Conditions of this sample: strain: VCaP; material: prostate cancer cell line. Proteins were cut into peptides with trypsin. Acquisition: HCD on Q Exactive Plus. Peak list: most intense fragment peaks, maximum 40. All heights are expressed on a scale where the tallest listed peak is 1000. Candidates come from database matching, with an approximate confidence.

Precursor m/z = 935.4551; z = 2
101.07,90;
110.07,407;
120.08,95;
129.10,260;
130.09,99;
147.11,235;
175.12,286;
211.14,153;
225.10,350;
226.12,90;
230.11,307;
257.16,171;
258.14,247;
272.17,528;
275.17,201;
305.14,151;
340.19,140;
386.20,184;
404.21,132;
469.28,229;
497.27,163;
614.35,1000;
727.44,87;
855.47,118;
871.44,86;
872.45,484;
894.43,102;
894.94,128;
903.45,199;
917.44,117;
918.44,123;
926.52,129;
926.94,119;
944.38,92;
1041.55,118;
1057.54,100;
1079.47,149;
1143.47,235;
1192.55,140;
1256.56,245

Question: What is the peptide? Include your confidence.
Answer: HSQSM[+15.9949]IEDAQLPLEQK [99%]

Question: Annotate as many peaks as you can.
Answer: imm. Q at 101.07, imm. H at 110.07, y1-H2O at 129.10, y1-NH3 at 130.09, y1 at 147.11, LP internal at 211.14, b2 at 225.10, y2-H2O at 257.16, y2-NH3 at 258.14, y2 at 275.17, PLE internal at 340.19, y3-H2O at 386.20, y3 at 404.21, y5 at 614.35, y6 at 727.44, precursor-CH4SO 2+ at 903.45, precursor-NH3 2+ at 926.94, b8 at 944.38, y9 at 1041.55, b10-CH4SO at 1079.47, b10 at 1143.47, b11-CH4SO at 1192.55, b11 at 1256.56

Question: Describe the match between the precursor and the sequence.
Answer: Against the calculated m/z of 935.4542, the error is +1.0 ppm.

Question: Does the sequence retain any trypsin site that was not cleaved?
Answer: No site was missed.

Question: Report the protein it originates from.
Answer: Ras GTPase-activating-like protein IQGAP2 (IQGAP2, Q13576), residues 1355 to 1370.